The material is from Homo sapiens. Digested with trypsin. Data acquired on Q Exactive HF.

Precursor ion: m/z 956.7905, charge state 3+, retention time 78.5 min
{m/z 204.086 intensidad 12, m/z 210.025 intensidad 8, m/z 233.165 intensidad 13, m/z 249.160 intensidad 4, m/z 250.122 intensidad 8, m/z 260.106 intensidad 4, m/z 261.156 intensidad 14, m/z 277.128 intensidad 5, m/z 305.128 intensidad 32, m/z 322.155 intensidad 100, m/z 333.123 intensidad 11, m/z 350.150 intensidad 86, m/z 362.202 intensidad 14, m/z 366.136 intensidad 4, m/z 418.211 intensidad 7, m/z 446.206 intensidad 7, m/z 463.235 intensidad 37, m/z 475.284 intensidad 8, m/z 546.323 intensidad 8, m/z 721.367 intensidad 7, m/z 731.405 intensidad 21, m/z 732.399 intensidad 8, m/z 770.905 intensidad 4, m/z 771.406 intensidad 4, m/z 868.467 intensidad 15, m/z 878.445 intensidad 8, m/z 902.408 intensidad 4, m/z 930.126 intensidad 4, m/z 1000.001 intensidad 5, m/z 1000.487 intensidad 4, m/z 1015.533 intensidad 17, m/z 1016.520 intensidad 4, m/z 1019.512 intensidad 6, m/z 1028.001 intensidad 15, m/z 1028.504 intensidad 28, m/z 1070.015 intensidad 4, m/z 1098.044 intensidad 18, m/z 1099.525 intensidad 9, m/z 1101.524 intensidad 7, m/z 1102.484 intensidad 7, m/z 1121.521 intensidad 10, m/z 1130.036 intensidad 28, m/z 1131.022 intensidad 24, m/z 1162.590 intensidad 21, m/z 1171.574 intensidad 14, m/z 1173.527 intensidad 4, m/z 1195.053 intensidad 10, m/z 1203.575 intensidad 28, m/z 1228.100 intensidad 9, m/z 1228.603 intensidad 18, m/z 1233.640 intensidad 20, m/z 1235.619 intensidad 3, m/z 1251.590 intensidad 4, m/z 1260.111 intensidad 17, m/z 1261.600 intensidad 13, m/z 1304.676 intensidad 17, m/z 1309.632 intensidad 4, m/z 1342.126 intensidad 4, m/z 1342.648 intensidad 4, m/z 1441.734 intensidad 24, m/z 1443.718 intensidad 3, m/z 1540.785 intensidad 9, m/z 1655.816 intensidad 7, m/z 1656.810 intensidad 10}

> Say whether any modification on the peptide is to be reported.
The answer is yes: oxidation on M6.

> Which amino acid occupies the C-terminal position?
It is lysine (K).

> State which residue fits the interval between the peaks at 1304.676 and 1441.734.
Here the gap is 137.058, a match for histidine (H) with its residue mass of 137.059.

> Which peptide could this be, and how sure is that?
WYLFGM[Oxidation]GNEVDVHAAFFHGQALTNK [99%]

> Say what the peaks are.
261.156 = y2 | 322.155 = a2 | 350.150 = b2 | 362.202 = y3 | 463.235 = b3 | 475.284 = y4 | 546.323 = y5 | 721.367 = y13++ | 731.405 = y7 | 770.905 = y14++ | 771.406 = y14++ iso1 | 868.467 = y8 | 1015.533 = y9 | 1028.001 = y19++ | 1028.504 = y19++ iso1 | 1101.524 = y20++ | 1121.521 = y21-NH3++ | 1130.036 = y21++ | 1162.590 = y10 | 1171.574 = y22-CH4SO++ | 1195.053 = y22-NH3++ | 1203.575 = y22++ | 1233.640 = y11 | 1251.590 = y23-NH3++ | 1260.111 = y23++ | 1304.676 = y12 | 1441.734 = y13 | 1655.816 = y15 | 1656.810 = y15 iso1